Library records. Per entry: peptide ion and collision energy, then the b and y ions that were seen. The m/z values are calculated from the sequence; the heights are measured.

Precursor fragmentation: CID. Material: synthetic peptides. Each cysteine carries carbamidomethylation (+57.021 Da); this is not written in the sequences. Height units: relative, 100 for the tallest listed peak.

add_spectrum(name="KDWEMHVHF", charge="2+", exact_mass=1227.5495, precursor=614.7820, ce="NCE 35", masses=np.array([244.129, 270.140, 280.129, 303.145, 400.181, 402.214, 414.179, 430.208, 463.713, 493.221, 532.243, 539.273, 550.735, 559.251, 670.313, 690.292, 799.356, 827.350, 926.419, 985.435, 1063.478, 1100.462]), heights=np.array([5, 1, 1, 34, 1, 11, 2, 3, 2, 6, 100, 14, 26, 9, 20, 9, 14, 19, 70, 26, 2, 35]), ion=["b2", "y4 2+", "b4 2+", "y2", "y6 2+", "y3", "b6 2+", "b3", "b7 2+", "y7 2+", "b8 2+", "y4", "y8 2+", "b4", "y5", "b5", "y6", "b6", "b7", "y7", "b8", "y8"])

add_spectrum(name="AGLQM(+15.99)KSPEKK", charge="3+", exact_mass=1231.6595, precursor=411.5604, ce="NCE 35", masses=np.array([129.066, 138.108, 147.113, 242.150, 251.155, 275.208, 294.671, 323.173, 358.719, 370.208, 404.250, 432.236, 479.737, 496.266, 501.303, 517.244, 552.808, 581.318, 645.339, 732.371, 829.424]), heights=np.array([46, 13, 13, 19, 9, 33, 27, 8, 46, 20, 36, 3, 49, 44, 100, 6, 91, 52, 11, 26, 4]), ion=["b2", "y2 2+", "y1", "b3", "y4 2+", "y2", "y5 2+", "b6 2+", "y6 2+", "b4", "y3", "y7 2+", "b9 2+", "y8 2+", "y4", "b5", "y9 2+", "y10 2+", "b6", "b7", "b8"])

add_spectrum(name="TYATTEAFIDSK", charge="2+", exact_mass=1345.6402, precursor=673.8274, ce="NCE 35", masses=np.array([234.145, 265.118, 336.155, 349.172, 405.206, 437.203, 455.729, 462.256, 506.253, 538.251, 609.324, 623.304, 667.293, 680.361, 738.330, 809.404, 885.399, 910.452, 998.483, 1011.499, 1082.536, 1113.510, 1200.542, 1245.600]), heights=np.array([10, 30, 15, 20, 1, 9, 1, 17, 1, 3, 25, 2, 1, 26, 6, 28, 6, 37, 11, 45, 100, 8, 2, 1]), ion=["y2", "b2", "b3", "y3", "y7 2+", "b4", "y8 2+", "y4", "y9 2+", "b5", "y5", "y11 2+", "b6", "y6", "b7", "y7", "b8", "y8", "b9", "y9", "y10", "b10", "b11", "y11"])

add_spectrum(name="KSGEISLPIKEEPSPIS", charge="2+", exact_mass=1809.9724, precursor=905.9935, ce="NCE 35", masses=np.array([273.156, 316.187, 402.198, 403.219, 406.729, 463.271, 500.271, 515.282, 527.319, 602.314, 605.340, 629.314, 656.361, 704.888, 705.398, 715.398, 748.404, 758.357, 769.919, 796.930, 798.430, 812.451, 841.946, 853.472, 886.452, 925.535, 999.536, 1053.630, 1096.589, 1182.673, 1209.672, 1296.705, 1311.715, 1408.768, 1409.789, 1495.800, 1538.831, 1592.853, 1595.853, 1682.885]), heights=np.array([1, 10, 3, 2, 1, 1, 16, 11, 1, 8, 1, 3, 2, 1, 2, 64, 8, 2, 1, 4, 2, 3, 1, 61, 14, 12, 3, 8, 100, 7, 12, 23, 40, 2, 8, 13, 1, 1, 3, 3]), ion=["b3", "y3", "b4", "y4", "b8 2+", "b9 2+", "y5", "b5", "b10 2+", "b6", "y11 2+", "y6", "b12 2+", "b13 2+", "y13 2+", "b7", "b14 2+", "y7", "y14 2+", "b15 2+", "y15 2+", "b8", "y16 2+", "b16 2+", "y8", "b9", "y9", "b10", "y10", "b11", "y11", "y12", "b12", "b13", "y13", "b14", "y14", "b15", "y15", "y16"])

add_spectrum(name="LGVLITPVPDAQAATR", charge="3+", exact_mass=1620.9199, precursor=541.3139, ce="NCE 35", masses=np.array([171.113, 175.119, 209.624, 270.181, 273.653, 276.167, 309.172, 347.204, 383.265, 415.212, 418.241, 464.746, 496.349, 513.272, 546.299, 563.796, 597.397, 617.337, 620.338, 676.880, 694.450, 726.414, 732.363, 754.925, 793.518, 829.416, 890.571, 928.485, 1005.598, 1025.537, 1076.635, 1126.585, 1204.694]), heights=np.array([1, 1, 1, 6, 1, 1, 1, 8, 12, 54, 6, 1, 57, 21, 2, 100, 10, 1, 15, 16, 4, 4, 2, 2, 28, 19, 1, 1, 1, 1, 1, 1, 1]), ion=["b2", "y1", "y4 2+", "b3", "y5 2+", "y2", "y6 2+", "y3", "b4", "y8 2+", "y4", "y9 2+", "b5", "y10 2+", "y5", "y11 2+", "b6", "y6", "y12 2+", "y13 2+", "b7", "y14 2+", "y7", "y15 2+", "b8", "y8", "b9", "y9", "b10", "y10", "b11", "y11", "b12"])

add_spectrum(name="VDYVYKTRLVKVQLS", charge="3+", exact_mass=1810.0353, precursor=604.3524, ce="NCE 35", masses=np.array([215.103, 219.134, 337.216, 347.193, 378.166, 435.224, 446.261, 477.234, 513.274, 522.332, 569.816, 574.356, 586.380, 619.351, 640.298, 667.911, 673.424, 683.398, 717.446, 732.932, 768.393, 786.508, 796.962, 798.977, 853.504, 856.491, 869.440, 942.609, 1025.542, 1043.657, 1138.625, 1171.752, 1237.694, 1334.815, 1365.789, 1464.857]), heights=np.array([6, 3, 1, 2, 13, 4, 5, 16, 10, 14, 15, 6, 36, 6, 3, 45, 4, 5, 55, 5, 1, 5, 13, 100, 8, 48, 1, 1, 1, 1, 1, 1, 1, 1, 1, 1]), ion=["b2", "y2", "y6 2+", "y3", "b3", "b7 2+", "y4", "b4", "b8 2+", "y9 2+", "b9 2+", "y5", "y10 2+", "b10 2+", "b5", "y11 2+", "y6", "b11 2+", "y12 2+", "b12 2+", "b6", "y7", "b13 2+", "y13 2+", "b14 2+", "y14 2+", "b7", "y8", "b8", "y9", "b9", "y10", "b10", "y11", "b11", "b12"])

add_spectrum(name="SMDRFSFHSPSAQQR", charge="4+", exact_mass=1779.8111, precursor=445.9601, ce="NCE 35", masses=np.array([152.092, 175.119, 216.122, 219.080, 251.640, 295.156, 303.178, 304.155, 319.142, 334.107, 336.817, 343.683, 353.177, 362.658, 365.827, 382.188, 387.199, 398.178, 427.189, 431.211, 431.236, 436.192, 450.868, 455.728, 483.244, 490.208, 493.554, 502.273, 504.721, 521.587, 529.262, 536.240, 548.237, 565.267, 572.778, 589.305, 596.764, 637.276, 640.280, 646.313, 675.798, 686.358, 724.308, 724.363, 739.828, 773.390, 781.877, 871.377, 1008.436, 1095.468]), heights=np.array([1, 1, 4, 8, 3, 1, 23, 4, 1, 1, 1, 4, 1, 1, 2, 2, 2, 1, 12, 23, 23, 1, 2, 1, 2, 1, 8, 5, 3, 100, 2, 1, 6, 11, 3, 2, 2, 1, 20, 1, 19, 2, 1, 1, 1, 1, 1, 1, 1, 1]), ion=["y2 2+", "y1", "y3 2+", "b2", "y4 2+", "y5 2+", "y2", "y8 3+", "b5 2+", "b3", "b8 3+", "y6 2+", "y9 3+", "b6 2+", "b9 3+", "y10 3+", "y7 2+", "b10 3+", "b11 3+", "y11 3+", "y3", "b7 2+", "b12 3+", "y8 2+", "y12 3+", "b4", "b13 3+", "y4", "b8 2+", "y13 3+", "y9 2+", "b14 3+", "b9 2+", "y14 3+", "y10 2+", "y5", "b10 2+", "b5", "b11 2+", "y11 2+", "b12 2+", "y6", "b6", "y12 2+", "b13 2+", "y7", "y13 2+", "b7", "b8", "b9"])

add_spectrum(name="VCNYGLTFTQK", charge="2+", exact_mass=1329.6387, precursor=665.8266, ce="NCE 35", masses=np.array([260.106, 275.171, 374.149, 376.219, 479.256, 523.287, 537.213, 594.234, 616.292, 624.335, 707.318, 737.419, 794.441, 808.366, 955.434, 957.504, 1056.482, 1071.547, 1184.541, 1231.578]), heights=np.array([27, 5, 10, 14, 1, 22, 29, 3, 36, 51, 9, 12, 77, 4, 8, 31, 2, 100, 5, 2]), ion=["b2", "y2", "b3", "y3", "y8 2+", "y4", "b4", "b5", "y10 2+", "y5", "b6", "y6", "y7", "b7", "b8", "y8", "b9", "y9", "b10", "y10"])

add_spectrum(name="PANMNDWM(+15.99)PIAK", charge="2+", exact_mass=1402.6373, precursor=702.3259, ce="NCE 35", masses=np.array([218.150, 283.140, 331.234, 381.204, 414.181, 428.287, 438.718, 495.739, 528.224, 561.260, 575.322, 618.281, 643.250, 653.800, 761.401, 829.330, 876.428, 976.365, 990.471, 1073.418, 1121.512, 1186.502, 1235.555, 1257.539, 1306.592]), heights=np.array([12, 25, 4, 1, 10, 100, 1, 1, 13, 3, 33, 11, 65, 8, 87, 9, 37, 42, 77, 1, 27, 19, 32, 14, 6]), ion=["y2", "b3", "y3", "y6 2+", "b4", "y4", "y7 2+", "y8 2+", "b5", "y9 2+", "y5", "y10 2+", "b6", "y11 2+", "y6", "b7", "y7", "b8", "y8", "b9", "y9", "b10", "y10", "b11", "y11"])

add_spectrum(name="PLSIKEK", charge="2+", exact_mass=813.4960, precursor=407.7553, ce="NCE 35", masses=np.array([147.113, 211.144, 259.171, 270.181, 276.155, 298.176, 302.687, 359.229, 404.250, 411.260, 517.334, 539.355, 604.366, 668.398, 717.451]), heights=np.array([77, 36, 8, 8, 74, 20, 5, 25, 1, 4, 7, 15, 79, 100, 16]), ion=["y1", "b2", "y4 2+", "b5 2+", "y2", "b3", "y5 2+", "y6 2+", "y3", "b4", "y4", "b5", "y5", "b6", "y6"])

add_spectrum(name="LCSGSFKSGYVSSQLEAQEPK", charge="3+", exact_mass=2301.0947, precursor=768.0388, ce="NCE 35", masses=np.array([244.166, 251.137, 274.122, 351.177, 361.154, 373.208, 418.175, 434.205, 462.716, 471.748, 501.267, 505.208, 515.264, 544.247, 558.780, 572.304, 593.782, 608.314, 637.298, 652.276, 680.814, 701.346, 718.357, 744.843, 761.873, 780.371, 801.385, 814.430, 825.920, 865.906, 867.403, 899.455, 901.425, 924.424, 942.489, 965.454, 971.481, 1014.997, 1029.521, 1029.975, 1078.502, 1087.488, 1095.013, 1116.553, 1186.556, 1215.622, 1273.588, 1360.620, 1378.685, 1488.679, 1601.763, 1730.805]), heights=np.array([12, 1, 8, 1, 3, 15, 1, 1, 2, 5, 14, 2, 8, 3, 10, 40, 11, 5, 14, 7, 10, 73, 7, 44, 2, 7, 47, 50, 3, 37, 13, 3, 12, 3, 21, 77, 17, 100, 46, 46, 4, 13, 3, 26, 15, 5, 5, 5, 1, 1, 1, 1]), ion=["y2", "y4 2+", "b2", "y6 2+", "b3", "y3", "b4", "b8 2+", "b9 2+", "y8 2+", "y4", "b5", "y9 2+", "b10 2+", "y10 2+", "y5", "b11 2+", "y11 2+", "b12 2+", "b6", "b13 2+", "y6", "y13 2+", "b14 2+", "y14 2+", "b7", "b15 2+", "y7", "y15 2+", "b16 2+", "b8", "y16 2+", "b17 2+", "b9", "y8", "b18 2+", "y18 2+", "y19 2+", "y9", "b19 2+", "b20 2+", "b10", "y20 2+", "y10", "b11", "y11", "b12", "b13", "y12", "b14", "b15", "b16"])